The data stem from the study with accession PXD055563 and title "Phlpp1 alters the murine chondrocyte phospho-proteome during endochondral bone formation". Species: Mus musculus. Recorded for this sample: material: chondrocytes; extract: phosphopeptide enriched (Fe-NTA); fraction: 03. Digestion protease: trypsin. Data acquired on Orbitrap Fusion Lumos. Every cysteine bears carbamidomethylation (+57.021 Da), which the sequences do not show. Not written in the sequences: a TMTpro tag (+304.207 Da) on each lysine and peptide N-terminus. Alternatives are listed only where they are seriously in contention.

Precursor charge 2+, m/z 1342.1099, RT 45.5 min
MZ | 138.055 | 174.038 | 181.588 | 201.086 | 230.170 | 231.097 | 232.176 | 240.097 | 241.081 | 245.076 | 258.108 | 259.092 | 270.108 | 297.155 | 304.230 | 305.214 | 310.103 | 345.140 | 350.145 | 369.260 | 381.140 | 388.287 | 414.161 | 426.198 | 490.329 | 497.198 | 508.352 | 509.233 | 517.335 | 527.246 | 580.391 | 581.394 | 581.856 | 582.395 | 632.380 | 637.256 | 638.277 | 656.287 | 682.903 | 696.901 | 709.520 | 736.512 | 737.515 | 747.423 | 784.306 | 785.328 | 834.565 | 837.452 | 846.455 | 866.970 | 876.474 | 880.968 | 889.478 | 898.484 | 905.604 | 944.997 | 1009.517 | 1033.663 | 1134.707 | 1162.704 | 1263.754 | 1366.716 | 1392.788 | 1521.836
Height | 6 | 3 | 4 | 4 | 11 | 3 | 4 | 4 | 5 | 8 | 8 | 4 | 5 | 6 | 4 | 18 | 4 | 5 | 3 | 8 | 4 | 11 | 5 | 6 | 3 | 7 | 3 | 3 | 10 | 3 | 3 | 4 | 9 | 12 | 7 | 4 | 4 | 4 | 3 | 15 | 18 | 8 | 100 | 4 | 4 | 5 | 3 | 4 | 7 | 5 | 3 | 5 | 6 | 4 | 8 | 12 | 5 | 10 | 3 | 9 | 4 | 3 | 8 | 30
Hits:
- KPAQETEETS[Phospho]SQESAEED, low, 55%
- KPAQETEET[Phospho]SSQESAEED, very low, 25%
- KPAQETEETSSQES[Phospho]AEED, very low, 10%
- KPAQETEETSS[Phospho]QESAEED, very low, 5%
Identified fragments for the leading candidate: b1 (737.515), b8 (1521.836), a1 (709.520), whole tag (305.214), b4 (1033.663), b5 (1162.704), b3 (905.604), internal-QE (258.108), y2-H2O (245.076), b7 (1392.788), b10-H3PO4++ (846.455), internal-PAQE (426.198), internal-PAQ (297.155), internal-EE-H2O (241.081), internal-SQE (345.140), internal-AE (201.086), internal-PAQETE (656.287), internal-EE (259.092), internal-QE-H2O (240.097), b6 (1263.754), a5 (1134.707), b2 (834.565), internal-PAQET (527.246), internal-ET (231.097)